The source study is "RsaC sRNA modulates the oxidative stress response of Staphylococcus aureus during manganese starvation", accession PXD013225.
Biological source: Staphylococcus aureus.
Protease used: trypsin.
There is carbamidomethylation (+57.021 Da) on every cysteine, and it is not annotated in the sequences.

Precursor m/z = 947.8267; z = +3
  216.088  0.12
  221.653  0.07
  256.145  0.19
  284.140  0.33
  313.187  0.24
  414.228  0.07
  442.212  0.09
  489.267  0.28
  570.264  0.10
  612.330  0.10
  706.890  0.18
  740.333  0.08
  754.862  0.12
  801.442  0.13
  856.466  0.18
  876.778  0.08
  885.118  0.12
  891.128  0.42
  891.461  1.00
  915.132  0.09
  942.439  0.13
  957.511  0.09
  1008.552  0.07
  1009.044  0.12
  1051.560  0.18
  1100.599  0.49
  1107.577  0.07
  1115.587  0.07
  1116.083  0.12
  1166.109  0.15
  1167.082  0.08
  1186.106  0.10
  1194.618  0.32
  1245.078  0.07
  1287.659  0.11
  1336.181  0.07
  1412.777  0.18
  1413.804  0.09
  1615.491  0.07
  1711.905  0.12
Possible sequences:
1. VAPWGTQSTTTPTTPSKPTTPSKPSTGK - very likely, 90%
Modifications: none; Molecular formula: C124H201N33O43; Backbone bonds with an ion: 12 of 27; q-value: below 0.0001; Order not shown by the fragments: V1-A2, S8-T9, P12-T14, P15-K17, P18-T20, P21-K23, P24-K28
Matched peaks: y26 3+ M+1 at 891.46; y11 at 1100.60; y26 3+ at 891.13; y24 2+ at 1194.62; y5 at 489.27; int PSK at 313.19; y14 2+ at 706.89; y14 at 1412.78; y17 2+ at 856.47; y21 2+ at 1051.56; y23 2+ at 1166.11; y8 at 801.44; y17 at 1711.91; y22 2+ M+1 at 1116.08; y25 2+ at 1287.66; int PWGTQ at 570.26; y24-NH3 2+ at 1186.11; y19 2+ at 957.51; int PWGT at 442.21; y26 2+ at 1336.18; y22 2+ at 1115.59